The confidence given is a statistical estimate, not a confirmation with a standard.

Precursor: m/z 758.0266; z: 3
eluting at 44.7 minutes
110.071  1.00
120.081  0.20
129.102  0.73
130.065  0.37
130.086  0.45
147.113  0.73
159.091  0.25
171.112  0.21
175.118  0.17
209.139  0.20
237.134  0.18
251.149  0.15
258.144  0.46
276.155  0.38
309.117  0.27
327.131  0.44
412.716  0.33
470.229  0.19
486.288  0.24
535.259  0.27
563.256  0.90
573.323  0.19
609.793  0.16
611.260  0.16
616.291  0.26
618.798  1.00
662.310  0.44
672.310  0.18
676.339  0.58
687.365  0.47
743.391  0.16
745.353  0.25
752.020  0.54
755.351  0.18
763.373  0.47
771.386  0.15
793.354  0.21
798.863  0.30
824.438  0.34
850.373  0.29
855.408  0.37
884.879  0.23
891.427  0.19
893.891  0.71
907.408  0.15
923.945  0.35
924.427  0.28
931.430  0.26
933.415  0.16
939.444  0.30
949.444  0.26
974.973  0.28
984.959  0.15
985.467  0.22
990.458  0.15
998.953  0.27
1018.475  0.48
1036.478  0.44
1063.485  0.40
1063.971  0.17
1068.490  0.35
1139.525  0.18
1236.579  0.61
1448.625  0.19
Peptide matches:
#1 (pyro)-QSQVHLSWSPAEDHNSPIEK - secure
Formula: C99H146N28O34
Calculated mass: 2271.0556 Da
Mass error: +1.0 ppm
Matched intensity: 85%
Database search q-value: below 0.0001
From protein: Neural cell adhesion molecule L1 (L1cam, P11627)
Location: 627-646
Residues the ladder does not order: Q1-Q3, P17-I18
Interpreted peaks:
110.071  1.00 imm. H
120.081  0.20 unknown
129.102  0.73 y(1)-H2O
130.065  0.37 unknown
130.086  0.45 y(1)-NH3
147.113  0.73 y(1)
159.091  0.25 imm. W
171.112  0.21 unknown
175.118  0.17 unknown
209.139  0.20 int(VH-CO)
237.134  0.18 int(VH)
251.149  0.15 int(HL)
258.144  0.46 y(2)-H2O
276.155  0.38 y(2)
309.117  0.27 b(3)-H2O
327.131  0.44 b(3)
412.716  0.33 y(7)^2
470.229  0.19 y(8)^2
486.288  0.24 y(4)
535.259  0.27 a(5)
563.256  0.90 b(5)
573.323  0.19 y(5)
609.793  0.16 y(11)-H2O^2
611.260  0.16 unknown
616.291  0.26 unknown
618.798  1.00 y(11)^2
662.310  0.44 y(12)^2
672.310  0.18 unknown
676.339  0.58 b(6)
687.365  0.47 y(6)
743.391  0.16 unknown
745.353  0.25 b(7)-H2O
752.020  0.54 p-H2O^3
755.351  0.18 y(13)^2
763.373  0.47 b(7)
771.386  0.15 unknown
793.354  0.21 b(14)^2
798.863  0.30 y(14)^2
824.438  0.34 y(7)
850.373  0.29 b(15)^2
855.408  0.37 y(15)^2
884.879  0.23 b(16)-H2O^2
891.427  0.19 unknown
893.891  0.71 b(16)^2
907.408  0.15 unknown
923.945  0.35 y(16)^2
924.427  0.28 unknown
931.430  0.26 b(8)-H2O
933.415  0.16 b(17)-H2O^2
939.444  0.30 y(8)
949.444  0.26 b(8)
974.973  0.28 unknown
984.959  0.15 unknown
985.467  0.22 unknown
990.458  0.15 b(18)-NH3^2
998.953  0.27 b(18)^2
1018.475  0.48 b(9)-H2O
1036.478  0.44 b(9)
1063.485  0.40 b(19)^2
1063.971  0.17 unknown
1068.490  0.35 y(9)
1139.525  0.18 y(10)
1236.579  0.61 y(11)
1448.625  0.19 b(13)

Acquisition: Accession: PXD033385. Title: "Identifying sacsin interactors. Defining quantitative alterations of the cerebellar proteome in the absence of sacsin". Species listed for the study: Homo sapiens and Mus musculus. The study asks what sacsin, the protein lost in the neurodegenerative ataxia ARSACS, does in neurons. Endogenous sacsin was immunoprecipitated from SH-SY5Y cells differentiated into neurons, with SACS knockout cells as the negative control, to find its interactors. Label-free proteomics compared cerebella of 5-month-old Sacs knockout and wild-type mice (3 each, each injected twice). The proteins underwent trypsin digestion. Note that fragmentation was by HCD.